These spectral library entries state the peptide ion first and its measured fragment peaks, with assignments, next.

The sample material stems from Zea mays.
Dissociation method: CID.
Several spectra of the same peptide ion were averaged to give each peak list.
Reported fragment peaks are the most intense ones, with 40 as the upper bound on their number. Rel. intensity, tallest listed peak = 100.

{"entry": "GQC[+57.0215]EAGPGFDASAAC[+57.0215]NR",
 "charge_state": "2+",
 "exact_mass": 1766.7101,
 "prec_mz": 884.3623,
 "ms2": [[346.111,26,"b3"],[449.184,40,"y3"],[475.151,35,"b4"],[520.221,51,"y4"],[529.165,24,"b5-17"],[546.189,83,"b5"],[586.184,25,"b6-17"],[591.257,43,"y5"],[603.210,100,"b6"],[678.288,53,"y6"],[749.325,48,"y7"],[757.281,27,"b8"],[791.810,62,"y15^2+"],[864.349,78,"y8"],[875.345,47,"precursor-18^2+"],[875.843,66,"precursor-17^2+"],[904.348,33,"b9"],[1011.420,20,"y9"],[1019.376,24,"b10"],[1165.489,91,"y11"],[1222.511,79,"y12"],[1293.550,26,"y13"]]}
Match confidence: near certain, 99%

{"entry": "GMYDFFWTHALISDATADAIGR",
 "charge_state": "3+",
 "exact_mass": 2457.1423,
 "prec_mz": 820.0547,
 "ms2": [[279.094,13,"YD internal"],[416.253,15,"y4"],[467.155,13,"b4"],[531.283,37,"y5"],[545.273,12,"y11^2+"],[602.317,52,"y6"],[614.216,12,"b5"],[685.793,16],[686.297,17],[703.362,100,"y7"],[706.368,17],[756.370,17,"y15^2+"],[757.385,16],[761.291,26,"b6"],[774.396,41,"y8"],[776.348,15,"b13-18^2+"],[793.356,65],[834.862,21],[835.383,21],[849.422,34,"y16^2+"],[889.423,31,"y9"],[901.869,19],[922.950,14,"y17^2+"],[923.958,34],[975.904,15],[976.454,91,"y10"],[996.484,22,"y18^2+"],[997.489,26],[1054.004,47,"y19^2+"],[1090.549,13],[1124.978,17],[1135.529,26,"y20^2+"],[1135.602,9],[1136.037,43,"y20^2+ M+1"],[1182.520,11]]}
Match confidence: near certain, 99%

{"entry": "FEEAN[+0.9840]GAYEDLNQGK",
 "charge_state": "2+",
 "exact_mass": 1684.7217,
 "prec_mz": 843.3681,
 "ms2": [[249.118,34,"a2"],[277.112,58,"b2"],[332.187,18,"y3"],[406.153,93,"b3"],[446.228,38,"y4"],[477.190,69,"b4"],[559.311,33,"y5"],[592.217,39,"b5"],[640.781,26,"y12^2+"],[649.238,32,"b6"],[674.337,55,"y6"],[702.262,23,"b7-18"],[705.302,62,"y13^2+"],[720.273,59,"b7"],[769.823,17,"y14^2+"],[803.378,78,"y7"],[834.351,51,"precursor-18^2+"],[883.336,24,"b8"],[966.439,100,"y8"],[1012.376,16,"b9"],[1037.475,35,"y9"],[1094.497,48,"y10"],[1209.521,84,"y11"],[1280.562,38,"y12"],[1409.601,20,"y13"]]}
Match confidence: near certain, 99%